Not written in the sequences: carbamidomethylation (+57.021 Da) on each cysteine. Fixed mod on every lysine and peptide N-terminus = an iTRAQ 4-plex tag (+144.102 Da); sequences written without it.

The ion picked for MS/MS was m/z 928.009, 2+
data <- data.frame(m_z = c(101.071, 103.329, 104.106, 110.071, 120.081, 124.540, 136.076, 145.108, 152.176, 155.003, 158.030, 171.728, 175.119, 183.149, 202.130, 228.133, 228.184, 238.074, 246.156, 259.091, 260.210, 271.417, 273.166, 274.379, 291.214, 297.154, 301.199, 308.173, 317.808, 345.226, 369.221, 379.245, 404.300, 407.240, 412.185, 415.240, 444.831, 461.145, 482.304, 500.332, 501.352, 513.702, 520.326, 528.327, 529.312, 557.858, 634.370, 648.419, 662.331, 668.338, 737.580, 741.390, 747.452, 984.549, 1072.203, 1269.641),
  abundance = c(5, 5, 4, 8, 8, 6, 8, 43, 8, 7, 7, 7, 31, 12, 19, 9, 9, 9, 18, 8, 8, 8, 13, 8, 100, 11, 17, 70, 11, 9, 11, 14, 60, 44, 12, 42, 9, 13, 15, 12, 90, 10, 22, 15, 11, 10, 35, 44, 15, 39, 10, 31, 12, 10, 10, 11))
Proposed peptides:
* YVINLCGQDFPLK, confident
Molecular formula: C80[13C]6H135N19[15N]2O22S
Monoisotopic mass: 1853.9953 Da
Intensity explained: 56%
Cleavages seen: 9 of 12
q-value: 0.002
Observed mass: 1854.003 Da
Order not shown by the fragments: C6-D9
Peak assignments:
mz,ion
291.214,y1
404.300,y2
501.352,y3
648.419,y4
668.338,y10 2+
308.173,b1
407.240,b2
520.326,b3
634.370,b4
747.452,b5
379.245,a2
228.133,int IN
461.145,int CGQD
101.071,immonium Q
120.081,immonium F
136.076,immonium Y
145.108,cleaved tag

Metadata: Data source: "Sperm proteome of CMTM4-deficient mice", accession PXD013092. Sample from Mus musculus. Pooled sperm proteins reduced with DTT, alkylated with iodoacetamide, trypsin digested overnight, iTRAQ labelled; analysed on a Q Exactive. Experimental condition: material: sperm; itraq mix: Cmtm4 knockout and wild type. Enzyme: trypsin. Tandem mass spectra were obtained on Q Exactive.